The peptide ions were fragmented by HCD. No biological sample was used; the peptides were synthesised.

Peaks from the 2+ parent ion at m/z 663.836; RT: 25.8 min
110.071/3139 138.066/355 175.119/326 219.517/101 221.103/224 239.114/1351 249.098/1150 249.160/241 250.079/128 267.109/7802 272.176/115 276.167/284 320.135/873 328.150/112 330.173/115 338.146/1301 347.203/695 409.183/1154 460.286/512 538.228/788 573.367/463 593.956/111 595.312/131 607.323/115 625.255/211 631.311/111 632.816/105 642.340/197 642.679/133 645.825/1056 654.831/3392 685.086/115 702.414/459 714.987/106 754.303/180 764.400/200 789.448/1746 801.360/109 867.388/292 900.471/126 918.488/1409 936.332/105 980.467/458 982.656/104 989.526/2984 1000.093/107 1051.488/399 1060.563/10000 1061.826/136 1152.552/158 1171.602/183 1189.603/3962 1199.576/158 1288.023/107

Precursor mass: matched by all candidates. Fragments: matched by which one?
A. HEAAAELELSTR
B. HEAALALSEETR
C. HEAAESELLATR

Select C (HEAAESELLATR). Totals of matched b and y ions: 12 for A, 12 for B and 21 for C.

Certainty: 99%
Ion assignments:
ion	m/z
y10	1060.563
b2	267.109
y11	1189.603
precursor-H2O^2	654.831
imm H	110.071
y9	989.526
y7	789.448
y8	918.488
a2	239.114
b3	338.146
b4	409.183
b2-H2O	249.098
b3-H2O	320.135
b5	538.228
y3	347.203
y4	460.286
y5	573.367
y6	702.414
b9	980.467
y1	175.119
b8	867.388
y2	276.167
b6	625.255
y11-H2O	1171.602
b7	754.303
b11	1152.552
y11^2	595.312
y8-H2O	900.471
y3-NH3	330.173